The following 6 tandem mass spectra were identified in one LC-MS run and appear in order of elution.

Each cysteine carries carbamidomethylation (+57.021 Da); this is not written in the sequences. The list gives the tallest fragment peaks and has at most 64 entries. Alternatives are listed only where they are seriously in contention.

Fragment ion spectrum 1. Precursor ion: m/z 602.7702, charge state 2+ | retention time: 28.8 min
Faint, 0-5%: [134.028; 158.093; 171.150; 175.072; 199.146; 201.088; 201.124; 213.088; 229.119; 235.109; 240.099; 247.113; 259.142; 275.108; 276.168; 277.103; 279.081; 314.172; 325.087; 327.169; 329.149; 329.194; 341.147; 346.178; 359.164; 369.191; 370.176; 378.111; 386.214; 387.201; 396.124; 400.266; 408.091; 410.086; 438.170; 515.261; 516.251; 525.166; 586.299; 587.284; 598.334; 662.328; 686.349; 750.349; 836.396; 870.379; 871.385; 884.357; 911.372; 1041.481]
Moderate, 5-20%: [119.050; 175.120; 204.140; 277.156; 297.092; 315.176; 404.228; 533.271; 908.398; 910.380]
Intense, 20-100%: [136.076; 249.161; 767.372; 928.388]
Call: YICYAEQTR as its M+1 isotope
Probability: 0.90
Protein match: 5'-nucleotidase domain-containing protein 3 (NT5DC3, Q86UY8)
Position in protein: 274-282
Protein's organism: Homo sapiens
Observed mass: 1203.526 Da (M+1 peak)
Peak identities: 136.08 is imm. Y | 158.09 is y1-NH3 | 175.12 is y1 | 201.09 is int(AE) | 235.11 is int(YA) | 249.16 is a2 | 276.17 is y2 | 277.16 is b2 | 329.15 is int(AEQ) | 386.21 is y3-H2O | 387.20 is y3-NH3 | 404.23 is y3 | 515.26 is y4-H2O | 533.27 is y4 | 586.30 is y5-H2O | 587.28 is y5-NH3 | 750.35 is y6-NH3 | 767.37 is y6 | 910.38 is b7-H2O | 911.37 is b7-NH3 | 928.39 is b7

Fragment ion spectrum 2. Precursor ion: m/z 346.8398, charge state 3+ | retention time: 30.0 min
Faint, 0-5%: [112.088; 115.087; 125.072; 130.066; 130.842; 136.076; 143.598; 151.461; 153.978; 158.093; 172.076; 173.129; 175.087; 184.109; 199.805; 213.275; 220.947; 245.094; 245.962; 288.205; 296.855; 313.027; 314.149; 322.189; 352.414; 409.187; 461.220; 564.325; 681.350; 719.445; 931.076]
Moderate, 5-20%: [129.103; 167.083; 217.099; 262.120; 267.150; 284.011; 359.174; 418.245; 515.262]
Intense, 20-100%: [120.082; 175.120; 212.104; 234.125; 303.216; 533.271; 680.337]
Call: PNFFN(deam)DKR
Probability: 0.99
Protein match: 5'-nucleotidase domain-containing protein 3 (NT5DC3, Q86UY8)
Position in protein: 332-339
Protein's organism: Homo sapiens
Observed mass: 1037.498 Da
Peak identities: 112.09 is imm. R-NH3 | 120.08 is imm. F | 143.60 is y2-NH3 2+ | 158.09 is y1-NH3 | 175.12 is y1 | 184.11 is a2 | 212.10 is b2 | 234.13 is int(NF-CO) | 262.12 is int(NF) | 303.22 is y2 | 359.17 is b3 | 409.19 is int(NFF) | 418.25 is y3 | 515.26 is y4-H2O | 533.27 is y4 | 680.34 is y5

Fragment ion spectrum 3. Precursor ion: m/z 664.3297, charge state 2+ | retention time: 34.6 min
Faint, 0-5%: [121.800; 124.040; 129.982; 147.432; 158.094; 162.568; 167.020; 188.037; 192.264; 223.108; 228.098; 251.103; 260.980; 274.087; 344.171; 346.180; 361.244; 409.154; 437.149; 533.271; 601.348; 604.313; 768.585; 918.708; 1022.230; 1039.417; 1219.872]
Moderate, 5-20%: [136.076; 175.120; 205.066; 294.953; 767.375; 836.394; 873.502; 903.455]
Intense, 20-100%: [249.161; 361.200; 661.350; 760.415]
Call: GM(ox)SYIVGKDWR
Probability: 0.99
Protein match: 5'-nucleotidase domain-containing protein 3 (NT5DC3, Q86UY8)
Position in protein: 309-319
Protein's organism: Homo sapiens
Observed mass: 1326.645 Da
Peak identities: 136.08 is imm. Y | 158.09 is y1-NH3 | 175.12 is y1 | 205.07 is b2 | 223.11 is int(SY-CO) | 228.10 is b3-CH4SO | 251.10 is int(SY) | 274.09 is b3-H2O | 344.17 is y2-NH3 | 361.20 is y2 | 437.15 is b4-H2O | 661.35 is y5 | 760.42 is y6 | 873.50 is y7

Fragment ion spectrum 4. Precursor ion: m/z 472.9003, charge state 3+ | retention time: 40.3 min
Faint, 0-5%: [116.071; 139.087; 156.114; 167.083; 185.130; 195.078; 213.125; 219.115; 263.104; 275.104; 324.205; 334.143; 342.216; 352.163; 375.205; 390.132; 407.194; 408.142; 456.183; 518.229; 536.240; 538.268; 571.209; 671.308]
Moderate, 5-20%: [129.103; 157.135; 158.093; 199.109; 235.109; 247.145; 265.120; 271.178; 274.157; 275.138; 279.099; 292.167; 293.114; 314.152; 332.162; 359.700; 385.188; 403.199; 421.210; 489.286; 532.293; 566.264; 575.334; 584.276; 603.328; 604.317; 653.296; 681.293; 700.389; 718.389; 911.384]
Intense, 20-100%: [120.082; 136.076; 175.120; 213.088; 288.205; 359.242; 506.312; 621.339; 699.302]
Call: KYEYDPN(deam)FAIR
Probability: 0.99
Protein match: 5'-nucleotidase domain-containing protein 3 (NT5DC3, Q86UY8)
Position in protein: 138-148
Protein's organism: Homo sapiens
Observed mass: 1415.679 Da
Peak identities: 120.08 is imm. F | 136.08 is imm. Y | 157.14 is int(AI-CO) | 158.09 is y1-NH3 | 175.12 is y1 | 185.13 is int(AI) | 213.09 is int(DP) | 219.12 is int(FA) | 235.11 is int(N(deam)F-CO) | 263.10 is int(N(deam)F) | 265.12 is int(YE-CO) | 271.18 is y2-NH3 | 274.16 is b2-H2O | 275.10 is int(YE-H2O) | 275.14 is b2-NH3 | 279.10 is int(YD) | 288.21 is y2 | 292.17 is b2 | 293.11 is int(YE) | 334.14 is int(N(deam)FA) | 342.22 is y3-NH3 | 359.24 is y3 | 359.70 is y6 2+ | 390.13 is int(EYD-H2O) | 403.20 is b3-H2O | 408.14 is int(EYD) | 421.21 is b3 | 456.18 is int(YEY) | 489.29 is y4-NH3 | 506.31 is y4 | 566.26 is b4-H2O | 571.21 is int(YEYD) | 584.28 is b4 | 604.32 is y5-NH3 | 621.34 is y5 | 671.31 is a5 | 681.29 is b5-H2O | 699.30 is b5 | 718.39 is y6 | 911.38 is b7

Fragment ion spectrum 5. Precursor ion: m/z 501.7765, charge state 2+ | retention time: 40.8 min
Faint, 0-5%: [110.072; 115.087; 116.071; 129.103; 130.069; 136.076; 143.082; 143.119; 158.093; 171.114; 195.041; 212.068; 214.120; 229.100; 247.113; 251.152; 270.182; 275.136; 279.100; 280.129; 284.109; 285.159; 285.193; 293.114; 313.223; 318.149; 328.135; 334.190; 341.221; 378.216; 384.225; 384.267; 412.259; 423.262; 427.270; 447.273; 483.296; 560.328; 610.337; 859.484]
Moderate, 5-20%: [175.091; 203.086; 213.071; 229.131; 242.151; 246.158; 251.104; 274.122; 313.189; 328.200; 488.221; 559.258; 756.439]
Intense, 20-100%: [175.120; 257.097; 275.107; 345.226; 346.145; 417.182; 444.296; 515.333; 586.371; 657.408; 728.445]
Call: (ac)-TMAAAAVVAR
Probability: 0.99
Protein match: 5'-nucleotidase domain-containing protein 3 (NT5DC3, Q86UY8)
Position in protein: 2-11
Protein's organism: Homo sapiens
Observed mass: 1001.538 Da
Peak identities: 115.09 is int(AA-CO) | 116.07 is a1 | 143.08 is int(AA) | 143.12 is int(AV-CO) | 158.09 is y1-NH3 | 171.11 is int(AV) | 175.09 is int(MA-CO) | 175.12 is y1 | 203.09 is int(MA) | 214.12 is int(AAA) | 229.13 is y2-NH3 | 242.15 is int(AAV) | 246.16 is y2 | 247.11 is a2 | 257.10 is b2-H2O | 270.18 is int(AVV) | 274.12 is int(MAA) | 275.11 is b2 | 285.16 is int(AAAA) | 313.19 is int(AAAV) | 318.15 is a3 | 328.14 is b3-H2O | 328.20 is y3-NH3 | 341.22 is int(AAVV) | 345.23 is y3 | 346.15 is b3 | 417.18 is b4 | 427.27 is y4-NH3 | 444.30 is y4 | 488.22 is b5 | 515.33 is y5 | 559.26 is b6 | 586.37 is y6 | 657.41 is y7 | 728.45 is y8 | 859.48 is y9

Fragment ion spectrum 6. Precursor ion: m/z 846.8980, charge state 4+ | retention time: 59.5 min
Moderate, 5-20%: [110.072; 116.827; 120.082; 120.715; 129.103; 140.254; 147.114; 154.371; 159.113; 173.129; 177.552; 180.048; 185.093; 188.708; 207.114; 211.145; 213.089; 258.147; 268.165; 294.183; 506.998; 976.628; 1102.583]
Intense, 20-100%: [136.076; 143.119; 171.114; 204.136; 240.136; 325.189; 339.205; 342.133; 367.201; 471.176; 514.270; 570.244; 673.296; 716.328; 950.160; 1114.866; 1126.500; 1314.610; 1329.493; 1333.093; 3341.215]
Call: GLSVVPDEEVIEMYEGSHVPLEQMSDFYGK
Probability: 0.90
Protein match: 5'-nucleotidase domain-containing protein 3 (NT5DC3, Q86UY8)
Position in protein: 176-205
Protein's organism: Homo sapiens
Observed mass: 3383.563 Da
Peak identities: 110.07 is imm. H | 120.08 is imm. F | 129.10 is y1-H2O | 136.08 is imm. Y | 143.12 is a2 | 147.11 is y1 | 171.11 is b2 | 185.09 is int(PD-CO) | 204.14 is y2 | 211.15 is int(PL) | 213.09 is int(PD) | 240.14 is b3-H2O | 258.15 is b3 | 339.21 is b4-H2O | 342.13 is int(PDE) | 367.20 is y3 | 471.18 is int(PDEE) | 514.27 is y4 | 570.24 is int(PDEEV) | 716.33 is y6 | 1314.61 is y11

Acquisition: This sample is of Homo sapiens origin. Enzyme: trypsin. The method of fragmentation was HCD.